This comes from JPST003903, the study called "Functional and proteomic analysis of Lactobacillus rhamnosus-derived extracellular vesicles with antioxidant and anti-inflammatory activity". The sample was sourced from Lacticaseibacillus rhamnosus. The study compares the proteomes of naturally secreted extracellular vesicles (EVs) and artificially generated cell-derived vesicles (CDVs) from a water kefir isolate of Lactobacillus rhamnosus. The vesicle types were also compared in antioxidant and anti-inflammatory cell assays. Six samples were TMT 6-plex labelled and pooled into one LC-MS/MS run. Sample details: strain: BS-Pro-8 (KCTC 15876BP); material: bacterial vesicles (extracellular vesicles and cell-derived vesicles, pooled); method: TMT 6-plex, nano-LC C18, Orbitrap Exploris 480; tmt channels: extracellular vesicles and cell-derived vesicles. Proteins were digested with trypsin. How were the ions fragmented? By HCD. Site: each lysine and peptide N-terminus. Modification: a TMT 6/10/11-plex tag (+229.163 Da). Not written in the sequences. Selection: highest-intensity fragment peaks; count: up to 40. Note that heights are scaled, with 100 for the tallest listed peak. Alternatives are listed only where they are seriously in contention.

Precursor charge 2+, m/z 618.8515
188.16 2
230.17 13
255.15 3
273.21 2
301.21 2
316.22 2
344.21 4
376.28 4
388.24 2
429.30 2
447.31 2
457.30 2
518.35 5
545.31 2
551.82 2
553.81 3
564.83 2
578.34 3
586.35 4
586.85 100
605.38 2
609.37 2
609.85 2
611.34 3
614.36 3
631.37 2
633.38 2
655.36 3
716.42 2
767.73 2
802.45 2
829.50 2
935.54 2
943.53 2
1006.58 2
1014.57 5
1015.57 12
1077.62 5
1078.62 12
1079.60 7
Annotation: {"y1": 376.28, "y2": 447.31, "y3": 518.35, "y4": 633.38, "b1": 344.21, "b2": 457.30, "y5-64": 716.42, "y6-64": 829.50, "b4-64": 655.36, "a1": 316.22, "a2": 429.30, "prec-64^2": 586.85, "prec-18^2": 609.85, "tag ion": 230.17}
Potential peptides:
  NLM[Oxidation]DAAK [strong]
PTMs: oxidation on M3
Precursor mass error: -5.3 ppm
Cleavages seen: 6 of 6
Protein's organism: Lacticaseibacillus rhamnosus
Precursor neutral mass: 1235.688 Da